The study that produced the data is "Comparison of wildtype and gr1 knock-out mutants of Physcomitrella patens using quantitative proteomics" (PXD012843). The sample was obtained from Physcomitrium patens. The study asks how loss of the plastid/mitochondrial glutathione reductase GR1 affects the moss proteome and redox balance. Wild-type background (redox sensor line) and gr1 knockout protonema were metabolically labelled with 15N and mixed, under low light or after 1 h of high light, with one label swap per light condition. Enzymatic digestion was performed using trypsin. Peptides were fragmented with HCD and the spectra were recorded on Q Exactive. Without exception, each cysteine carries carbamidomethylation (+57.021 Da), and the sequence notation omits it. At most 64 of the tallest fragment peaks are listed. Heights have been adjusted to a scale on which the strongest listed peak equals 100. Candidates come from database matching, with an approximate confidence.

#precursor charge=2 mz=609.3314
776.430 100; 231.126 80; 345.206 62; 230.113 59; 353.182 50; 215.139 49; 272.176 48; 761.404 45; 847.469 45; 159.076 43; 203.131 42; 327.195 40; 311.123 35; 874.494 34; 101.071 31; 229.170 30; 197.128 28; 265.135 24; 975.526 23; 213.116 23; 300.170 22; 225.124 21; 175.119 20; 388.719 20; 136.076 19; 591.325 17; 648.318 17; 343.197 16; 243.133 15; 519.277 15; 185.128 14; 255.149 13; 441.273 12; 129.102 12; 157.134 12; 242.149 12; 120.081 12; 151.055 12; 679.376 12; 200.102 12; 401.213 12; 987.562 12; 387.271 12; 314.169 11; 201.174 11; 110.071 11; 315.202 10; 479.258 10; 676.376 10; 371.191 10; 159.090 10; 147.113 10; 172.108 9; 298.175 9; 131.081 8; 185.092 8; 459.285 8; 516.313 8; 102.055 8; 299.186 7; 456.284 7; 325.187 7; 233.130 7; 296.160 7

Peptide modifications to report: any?
No, there is none to report.

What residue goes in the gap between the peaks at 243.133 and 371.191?
Between the peaks lies a gap of 128.058, matching glutamine (Q), for which the residue mass is 128.059.

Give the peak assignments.
175.119	y1+
387.271	y3+
516.313	y4+
679.376	y5+
776.430	y6+
388.719	y6++
847.469	y7+
975.526	y8+
243.133	b2+
371.191	b3+
479.258	y8-H2O++
225.124	b2-H2O+
353.182	b3-H2O+
102.055	a1+
215.139	a2+
343.197	a3+
101.071	Imm-Q
136.076	Imm-Y

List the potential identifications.
EIQAPYELVR 99%
Looks chimeric with: TGALLLEGDSIK/2 at m/z 608.84, with y1+ 147.113, b2+ 159.076, b3+ 230.113, b5+ 456.284, y5+ 519.277, y6+ 648.318, y7+ 761.404, y8+ 874.494